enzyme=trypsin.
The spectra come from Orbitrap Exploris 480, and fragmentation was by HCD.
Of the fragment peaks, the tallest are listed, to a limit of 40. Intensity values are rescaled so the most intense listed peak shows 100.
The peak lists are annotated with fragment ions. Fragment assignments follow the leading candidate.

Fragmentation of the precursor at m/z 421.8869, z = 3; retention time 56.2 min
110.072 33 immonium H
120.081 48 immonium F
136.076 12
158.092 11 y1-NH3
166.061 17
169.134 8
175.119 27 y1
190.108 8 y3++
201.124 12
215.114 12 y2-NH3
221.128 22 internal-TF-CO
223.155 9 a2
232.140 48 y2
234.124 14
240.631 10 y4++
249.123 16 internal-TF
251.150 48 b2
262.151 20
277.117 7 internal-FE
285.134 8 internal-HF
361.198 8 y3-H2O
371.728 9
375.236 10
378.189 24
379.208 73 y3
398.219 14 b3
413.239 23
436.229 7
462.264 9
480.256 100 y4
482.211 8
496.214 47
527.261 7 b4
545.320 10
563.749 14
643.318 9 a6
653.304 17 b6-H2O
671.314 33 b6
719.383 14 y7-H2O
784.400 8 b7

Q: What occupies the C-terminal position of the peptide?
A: R, that is, arginine.

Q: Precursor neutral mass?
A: 1262.639 Da, obtained as 3 × (m/z − 1.00728).

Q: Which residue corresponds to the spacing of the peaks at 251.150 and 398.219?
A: With a residue mass of 147.068, phenylalanine (F) matches the gap of 147.069.

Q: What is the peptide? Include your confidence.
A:
1. LHFESGLTFGR	very strong, 99%